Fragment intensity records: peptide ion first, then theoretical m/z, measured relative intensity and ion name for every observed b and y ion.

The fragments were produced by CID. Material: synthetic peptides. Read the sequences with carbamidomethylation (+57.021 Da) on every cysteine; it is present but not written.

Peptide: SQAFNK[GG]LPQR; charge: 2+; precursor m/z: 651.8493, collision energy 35
BEGIN PEAKS
'216.098','7' b2
'287.135','10' b3
'303.178','2' y2
'400.230','100' y3
'434.203','4' b4
'435.251','2' y6^2
'508.785','3' y7^2
'513.314','29' y4
'544.304','20' y8^2
'548.246','4' b5
'564.793','1' b9^2
'608.333','2' y9^2
'755.452','15' y5
'790.384','14' b6
'869.495','25' y6
'903.468','55' b7
'1000.521','2' b8
'1016.564','15' y7
'1087.601','15' y8
'1128.580','5' b9
END PEAKS

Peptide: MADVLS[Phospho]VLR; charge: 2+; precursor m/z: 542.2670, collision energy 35
BEGIN PEAKS
'175.119','27' y1
'203.085','27' b2
'277.639','5' y4^2
'288.203','23' y2
'318.112','44' b3
'334.181','4' y5^2
'383.715','5' y6^2
'387.271','18' y3
'417.180','49' b4
'441.228','11' y7^2
'476.747','10' y8^2
'530.264','49' b5
'554.270','71' y4
'667.354','100' y5
'697.263','4' b6
'766.422','36' y6
'796.331','5' b7
'881.449','99' y7
'909.415','7' b8
'952.486','29' y8
END PEAKS

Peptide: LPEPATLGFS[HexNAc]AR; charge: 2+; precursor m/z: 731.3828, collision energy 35
BEGIN PEAKS
'211.144','2' b2
'246.156','1' y2
'340.187','28' b3
'508.277','4' b5
'536.267','5' y3
'561.793','15' y9^2
'609.324','5' b6
'626.314','4' y10^2
'674.841','23' y11^2
'683.336','5' y4
'722.408','24' b7
'740.357','24' y5
'779.430','2' b8
'853.441','11' y6
'926.498','2' b9
'954.489','8' y7
'1025.526','2' y8
'1122.579','100' y9
'1251.622','19' y10
END PEAKS

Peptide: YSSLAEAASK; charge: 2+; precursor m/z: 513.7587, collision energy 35
BEGIN PEAKS
'234.145','8' y2
'251.103','32' b2
'305.182','4' y3
'338.135','3' b3
'376.219','11' y4
'388.711','3' y8^2
'451.219','9' b4
'505.262','47' y5
'522.256','3' b5
'576.299','60' y6
'651.298','3' b6
'689.383','18' y7
'722.336','2' b7
'776.415','100' y8
'793.373','5' b8
'863.447','12' y9
'880.405','2' b9
END PEAKS

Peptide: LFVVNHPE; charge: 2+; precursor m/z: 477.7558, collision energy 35
BEGIN PEAKS
'245.113','5' y2
'261.160','49' b2
'347.680','5' y6^2
'360.228','17' b3
'382.172','3' y3
'404.229','5' b7^2
'421.214','4' y7^2
'459.297','13' b4
'496.215','16' y4
'573.340','4' b5
'595.283','38' y5
'694.352','100' y6
'710.398','3' b6
'841.420','4' y7
END PEAKS

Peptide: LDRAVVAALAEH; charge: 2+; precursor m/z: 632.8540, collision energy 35
BEGIN PEAKS
'229.118','2' b2
'285.119','7' y2
'327.700','2' b6^2
'355.695','1' y7^2
'356.156','11' y3
'385.219','7' b3
'398.737','4' b8^2
'405.229','3' y8^2
'440.748','1' y9^2
'455.279','5' b9^2
'456.257','3' b4
'469.241','37' y4
'490.798','2' b10^2
'518.799','28' y10^2
'540.278','12' y5
'555.325','8' b5
'576.312','5' y11^2
'611.315','15' y6
'654.393','11' b6
'710.383','6' y7
'725.430','12' b7
'796.468','24' b8
'809.452','3' y8
'880.489','4' y9
'909.552','32' b9
'980.589','42' b10
'1109.631','100' b11
END PEAKS

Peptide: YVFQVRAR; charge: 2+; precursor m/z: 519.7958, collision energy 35
BEGIN PEAKS
'175.119','26' y1
'246.156','19' y2
'251.166','2' y4^2
'263.139','34' b2
'315.196','9' y5^2
'388.730','100' y6^2
'397.221','2' b6^2
'402.257','18' y3
'410.207','8' b3
'432.740','10' b7^2
'438.264','29' y7^2
'501.326','56' y4
'538.266','6' b4
'629.384','18' y5
'637.334','5' b5
'776.453','48' y6
'793.436','22' b6
'864.473','39' b7
'875.521','1' y7
END PEAKS